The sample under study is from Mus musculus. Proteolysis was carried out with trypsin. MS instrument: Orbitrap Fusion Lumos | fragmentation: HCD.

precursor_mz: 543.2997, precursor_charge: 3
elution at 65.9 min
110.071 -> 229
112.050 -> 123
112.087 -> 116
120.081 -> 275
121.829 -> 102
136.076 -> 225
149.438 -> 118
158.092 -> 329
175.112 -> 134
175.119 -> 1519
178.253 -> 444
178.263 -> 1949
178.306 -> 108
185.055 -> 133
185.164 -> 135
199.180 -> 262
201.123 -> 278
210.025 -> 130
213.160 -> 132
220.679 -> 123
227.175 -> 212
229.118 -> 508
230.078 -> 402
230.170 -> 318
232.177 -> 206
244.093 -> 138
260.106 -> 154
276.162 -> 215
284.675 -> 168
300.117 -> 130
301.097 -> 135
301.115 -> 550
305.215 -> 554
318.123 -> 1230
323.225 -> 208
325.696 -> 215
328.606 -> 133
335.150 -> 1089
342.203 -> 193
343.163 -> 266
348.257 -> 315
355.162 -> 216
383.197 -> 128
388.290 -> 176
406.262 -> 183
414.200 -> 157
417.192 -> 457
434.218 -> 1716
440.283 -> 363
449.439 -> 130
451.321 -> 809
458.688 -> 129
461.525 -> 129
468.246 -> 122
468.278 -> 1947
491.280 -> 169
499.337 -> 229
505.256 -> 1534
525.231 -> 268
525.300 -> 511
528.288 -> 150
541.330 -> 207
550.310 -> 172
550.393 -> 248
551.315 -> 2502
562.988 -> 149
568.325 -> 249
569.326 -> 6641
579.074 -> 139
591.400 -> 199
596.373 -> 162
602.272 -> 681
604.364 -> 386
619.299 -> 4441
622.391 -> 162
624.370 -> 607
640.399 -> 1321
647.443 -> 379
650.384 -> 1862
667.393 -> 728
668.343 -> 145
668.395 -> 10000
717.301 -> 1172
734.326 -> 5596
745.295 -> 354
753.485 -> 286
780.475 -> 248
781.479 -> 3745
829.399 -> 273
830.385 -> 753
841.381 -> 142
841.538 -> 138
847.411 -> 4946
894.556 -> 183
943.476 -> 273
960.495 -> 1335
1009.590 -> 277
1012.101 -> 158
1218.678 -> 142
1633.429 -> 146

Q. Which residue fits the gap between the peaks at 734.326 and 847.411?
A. A residue mass of 113.084, that of leucine or isoleucine (L/I), matches the observed gap of 113.085.

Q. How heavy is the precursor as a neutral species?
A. Taking the proton mass 1.00728 off the m/z and then multiplying by 3 gives 1626.877 Da.

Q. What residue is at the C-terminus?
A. The residue is arginine (R).

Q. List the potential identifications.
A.
1. [TMTpro]-YTVILDNAVC[Carbamidomethyl]R | 0.99

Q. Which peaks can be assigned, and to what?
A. 112.087 -> immonium R-NH3, 136.076 -> immonium Y, 158.092 -> y(1)-NH3, 175.119 -> y(1), 185.164 -> int VI-CO, 199.180 -> int IL-CO, 201.123 -> int TV, 213.160 -> int VI, 227.175 -> int IL, 229.118 -> int LD, 230.078 -> int DN, 260.106 -> int VC[Carbamidomethyl], 301.115 -> int DNA, 305.215 -> tag ion, 318.123 -> y(2)-NH3, 335.150 -> y(2), 342.203 -> int ILD, 343.163 -> int LDN, 414.200 -> int LDNA, 417.192 -> y(3)-NH3, 434.218 -> y(3), 440.283 -> a(1), 468.278 -> b(1), 505.256 -> y(4), 541.330 -> a(2), 551.315 -> b(2)-H2O, 569.326 -> b(2), 602.272 -> y(5)-NH3, 619.299 -> y(5), 640.399 -> a(3), 650.384 -> b(3)-H2O, 668.395 -> b(3), 717.301 -> y(6)-NH3, 734.326 -> y(6), 753.485 -> a(4), 781.479 -> b(4), 829.399 -> y(7)-H2O, 830.385 -> y(7)-NH3, 847.411 -> y(7), 894.556 -> b(5), 943.476 -> y(8)-NH3, 960.495 -> y(8), 1009.590 -> b(6)

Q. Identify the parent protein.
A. Titin (Ttn, A2ASS6), residues 29423 to 29433.

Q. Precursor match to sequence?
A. Against the calculated m/z of 543.2981, the error is +3.0 ppm.

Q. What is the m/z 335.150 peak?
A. The signal at m/z 335.150 is annotated y(2): the last 2 residues (CR), charge 1+.

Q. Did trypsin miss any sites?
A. No missed sites.